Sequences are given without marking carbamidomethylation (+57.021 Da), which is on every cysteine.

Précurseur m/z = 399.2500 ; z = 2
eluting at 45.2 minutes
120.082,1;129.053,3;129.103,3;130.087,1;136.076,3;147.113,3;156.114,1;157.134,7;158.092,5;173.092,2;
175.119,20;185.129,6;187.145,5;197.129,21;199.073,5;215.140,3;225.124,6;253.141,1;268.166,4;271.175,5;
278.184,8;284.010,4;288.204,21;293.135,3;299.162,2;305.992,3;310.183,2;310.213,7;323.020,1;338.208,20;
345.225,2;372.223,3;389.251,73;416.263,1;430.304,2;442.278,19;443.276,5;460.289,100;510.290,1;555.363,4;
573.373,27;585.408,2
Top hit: [Gln->pyro-Glu]-QLLATLR
Assignment confidence: fairly confident, 90%
Molecular formula: C36H64N10O10
Bonds covered: 5 of 6
Observed mass: 796.485 Da
Labelled peaks: LA-CO internal at 157.134 | y1-NH3 at 158.092 | AT internal at 173.092 | y1 at 175.119 | LA internal at 185.129 | TL-CO internal at 187.145 | a2 at 197.129 | TL internal at 215.140 | b2 at 225.124 | y2-NH3 at 271.175 | y5-H2O++ at 278.184 | y2 at 288.204 | a3 at 310.213 | b3 at 338.208 | y3-NH3 at 372.223 | y3 at 389.251 | y4-H2O at 442.278 | y4 at 460.289 | b5 at 510.290 | y5-H2O at 555.363 | y5 at 573.373

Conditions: Derived from Homo sapiens. Digested with trypsin. Fragmentation: HCD.